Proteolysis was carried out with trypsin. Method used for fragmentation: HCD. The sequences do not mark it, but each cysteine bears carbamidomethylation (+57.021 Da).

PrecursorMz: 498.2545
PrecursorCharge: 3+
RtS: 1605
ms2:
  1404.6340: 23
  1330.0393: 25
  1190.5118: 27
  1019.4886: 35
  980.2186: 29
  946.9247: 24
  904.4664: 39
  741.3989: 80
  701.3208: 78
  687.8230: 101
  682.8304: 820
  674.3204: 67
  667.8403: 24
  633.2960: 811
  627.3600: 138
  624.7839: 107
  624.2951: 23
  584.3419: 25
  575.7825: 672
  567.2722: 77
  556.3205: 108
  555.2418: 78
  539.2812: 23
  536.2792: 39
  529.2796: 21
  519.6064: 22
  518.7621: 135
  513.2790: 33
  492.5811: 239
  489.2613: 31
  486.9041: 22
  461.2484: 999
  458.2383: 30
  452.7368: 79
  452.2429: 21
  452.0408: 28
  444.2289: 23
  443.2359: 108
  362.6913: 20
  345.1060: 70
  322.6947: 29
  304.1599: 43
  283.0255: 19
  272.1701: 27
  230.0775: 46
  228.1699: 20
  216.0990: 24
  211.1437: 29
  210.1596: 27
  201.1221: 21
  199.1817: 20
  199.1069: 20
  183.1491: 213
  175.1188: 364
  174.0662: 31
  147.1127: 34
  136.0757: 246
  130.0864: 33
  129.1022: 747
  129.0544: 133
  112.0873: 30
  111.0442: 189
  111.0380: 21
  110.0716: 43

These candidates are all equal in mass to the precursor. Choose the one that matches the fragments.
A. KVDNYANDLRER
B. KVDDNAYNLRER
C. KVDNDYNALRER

It is C, KVDNDYNALRER. For the b and y ions, the match counts are 7 for A, 7 for B and 9 for C.

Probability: 99%
Ion assignments: 461.2484 [y7++], 682.8304 [y11++], 633.2960 [y10++], 575.7825 [y9++], 175.1188 [y1+], 136.0757 [imm(Y)], 492.5811 [prec-NH3+++], 627.3600 [y5-NH3+], 518.7621 [y8++], 443.2359 [y3-NH3+], 556.3205 [y4-NH3+], 624.7839 [y10-NH3++], 741.3989 [y6-NH3+], 452.7368 [y7-NH3++], 555.2418 [b5-NH3+], 567.2722 [y9-NH3++], 345.1060 [internal DND], 674.3204 [y11-NH3++], 230.0775 [internal DN], 304.1599 [y2+], 904.4664 [y7-NH3+], 1019.4886 [y8-NH3+], 112.0873 [imm(R-NH3)], 211.1437 [b2-NH3+], 322.6947 [y5++], 210.1596 [b2-H2O+], 624.2951 [y10-H2O++], 452.2429 [y7-H2O++], 228.1699 [b2+]